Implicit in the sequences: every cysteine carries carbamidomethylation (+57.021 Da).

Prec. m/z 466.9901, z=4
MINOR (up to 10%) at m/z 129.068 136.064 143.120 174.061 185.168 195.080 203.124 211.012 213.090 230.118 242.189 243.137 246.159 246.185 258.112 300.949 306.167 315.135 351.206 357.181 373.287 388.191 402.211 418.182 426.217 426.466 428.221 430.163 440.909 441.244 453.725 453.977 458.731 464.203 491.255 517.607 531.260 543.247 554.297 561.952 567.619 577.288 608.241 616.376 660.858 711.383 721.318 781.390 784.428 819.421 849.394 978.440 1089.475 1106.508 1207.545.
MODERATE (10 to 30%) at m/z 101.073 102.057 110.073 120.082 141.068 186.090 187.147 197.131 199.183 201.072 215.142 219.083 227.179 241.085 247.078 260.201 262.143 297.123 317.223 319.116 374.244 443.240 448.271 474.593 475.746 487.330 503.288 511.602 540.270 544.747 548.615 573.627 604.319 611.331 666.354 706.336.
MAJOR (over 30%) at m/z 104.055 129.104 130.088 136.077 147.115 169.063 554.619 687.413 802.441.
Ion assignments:
  147.115 y1
  260.201 y2
  317.223 y3
  374.244 y4
  503.288 y5
  666.354 y6
  402.211 y7^2
  475.746 y8^2
  540.270 y9^2
  604.319 y10^2
  660.858 y11^2
  440.909 y11^3
  711.383 y12^2
  474.593 y12^3
  517.607 y13^3
  315.135 b3
  129.104 y1-H2O
  130.088 y1-NH3
  242.189 y2-H2O
  531.260 y9-H2O^2
  169.063 b2-H2O
  297.123 b3-H2O
  102.057 a1
  357.181 internal EGGI
  101.073 Q immonium
  110.073 H immonium
  120.082 F immonium
  136.077 Y immonium
  441.244 y11^3+i
Suggested sequence: EGQETLKEFHYEGGIK
ID confidence: 99%
Close rivals: none
Molecular formula: C83H125N21O28 | Calculated monoisotopic mass: 1863.9003 Da | Matched intensity: 36% | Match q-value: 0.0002 | Protein match: DNA gyrase subunit B (gyrB, A0AAW9K592) | Protein positions: 219-234 | Precursor neutral mass: 1863.931 Da

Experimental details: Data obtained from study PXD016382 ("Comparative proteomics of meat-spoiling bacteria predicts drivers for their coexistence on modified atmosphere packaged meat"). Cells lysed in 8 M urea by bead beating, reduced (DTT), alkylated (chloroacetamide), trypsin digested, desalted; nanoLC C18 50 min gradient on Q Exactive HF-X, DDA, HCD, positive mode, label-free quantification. Sample details: material: bacterial cells; medium: meat simulation medium; time: exponential growth phase. Digestion protease: trypsin. Instrument: Q Exactive HF-X, HCD.